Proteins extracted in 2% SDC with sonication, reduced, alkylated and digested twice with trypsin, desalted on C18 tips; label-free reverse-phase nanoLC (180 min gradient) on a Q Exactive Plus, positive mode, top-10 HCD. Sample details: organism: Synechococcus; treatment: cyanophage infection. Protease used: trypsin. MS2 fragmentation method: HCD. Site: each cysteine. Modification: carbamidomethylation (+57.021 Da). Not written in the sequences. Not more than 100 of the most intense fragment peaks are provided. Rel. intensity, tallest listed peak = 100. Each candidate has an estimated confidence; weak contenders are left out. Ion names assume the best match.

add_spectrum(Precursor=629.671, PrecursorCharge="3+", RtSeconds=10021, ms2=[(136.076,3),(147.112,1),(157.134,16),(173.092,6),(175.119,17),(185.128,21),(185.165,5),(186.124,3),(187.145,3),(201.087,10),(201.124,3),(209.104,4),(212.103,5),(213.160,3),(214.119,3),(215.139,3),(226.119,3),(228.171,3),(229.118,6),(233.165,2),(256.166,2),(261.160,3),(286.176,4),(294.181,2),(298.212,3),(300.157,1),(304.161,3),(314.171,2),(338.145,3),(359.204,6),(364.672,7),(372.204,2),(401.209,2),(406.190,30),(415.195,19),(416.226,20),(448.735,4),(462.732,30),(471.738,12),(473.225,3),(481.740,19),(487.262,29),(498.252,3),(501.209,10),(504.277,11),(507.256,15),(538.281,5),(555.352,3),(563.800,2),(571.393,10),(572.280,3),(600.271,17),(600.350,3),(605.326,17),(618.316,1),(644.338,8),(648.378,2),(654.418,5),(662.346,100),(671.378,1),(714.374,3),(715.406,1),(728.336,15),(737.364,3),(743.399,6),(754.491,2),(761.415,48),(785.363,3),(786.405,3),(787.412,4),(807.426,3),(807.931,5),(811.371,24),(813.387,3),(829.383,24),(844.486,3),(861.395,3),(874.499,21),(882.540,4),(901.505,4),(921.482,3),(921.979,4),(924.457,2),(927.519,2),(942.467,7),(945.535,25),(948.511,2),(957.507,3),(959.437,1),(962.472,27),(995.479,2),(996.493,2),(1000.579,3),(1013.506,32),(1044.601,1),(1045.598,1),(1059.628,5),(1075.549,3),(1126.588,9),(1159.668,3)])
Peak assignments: y1 (175.119), y2 (304.161), y4 (504.277), y5 (605.326), y6 (662.346), y7 (761.415), y8 (874.499), y9 (945.535), y11 (1159.668), b2 (209.104), b3 (338.145), b4 (501.209), b5 (600.271), b6 (728.336), b6^2+ (364.672), b7 (829.383), b7^2+ (415.195), b8 (942.467), b8^2+ (471.738), b9 (1013.506), b9^2+ (507.256), b10 (1126.588), b10^2+ (563.800), y6-H2O (644.338), y7-H2O (743.399), y7-H2O^2+ (372.204), y9-H2O (927.519), b7-H2O (811.371), b7-H2O^2+ (406.190), b8-H2O (924.457), b8-H2O^2+ (462.732), b9-H2O^2+ (498.252), a5 (572.280), internal LA-CO (157.134), internal AE-CO (173.092), internal LA (185.128), internal LV-CO (185.165), internal TL-CO (187.145), internal AE (201.087), internal SL (201.124), internal LV (213.160), internal TL (215.139), internal TLA (286.176), internal LAL (298.212), imm Y (136.076)
First choice: HAEYVQTLALVGTSLER (0.99)
Formula: C83H135N23O27
Explained intensity: 70%
Backbone bonds with an ion: 14 of 16
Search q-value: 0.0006
Measured neutral mass: 1885.991 Da
Stretches of unproven order: H1-A2, S14-L15